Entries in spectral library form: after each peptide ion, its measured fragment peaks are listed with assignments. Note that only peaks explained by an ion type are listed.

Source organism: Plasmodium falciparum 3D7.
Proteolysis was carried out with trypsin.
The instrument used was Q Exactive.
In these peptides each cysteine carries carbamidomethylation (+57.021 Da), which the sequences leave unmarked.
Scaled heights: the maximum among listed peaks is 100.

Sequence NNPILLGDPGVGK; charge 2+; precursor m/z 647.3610
Mz 129.10 Int 5 [y1-H2O]
Mz 130.09 Int 1 [y1-NH3]
Mz 147.11 Int 3 [y1]
Mz 155.08 Int 3 [int. PG]
Mz 183.15 Int 24 [int. PI-CO]
Mz 204.13 Int 4 [y2]
Mz 211.14 Int 13 [int. PI]
Mz 212.07 Int 12 [b2-NH3]
Mz 229.09 Int 15 [b2]
Mz 254.15 Int 2 [int. PGV]
Mz 286.18 Int 11 [y3-NH3]
Mz 309.12 Int 10 [b3-NH3]
Mz 324.23 Int 12 [int. PIL]
Mz 326.15 Int 6 [b3]
Mz 422.20 Int 9 [b4-NH3]
Mz 457.28 Int 100 [y5]
Mz 535.29 Int 9 [b5-NH3]
Mz 629.33 Int 19 [y7]
Mz 742.41 Int 21 [y8]
Mz 855.49 Int 26 [y9]
Mz 968.58 Int 7 [y10]
Posterior probability: 99%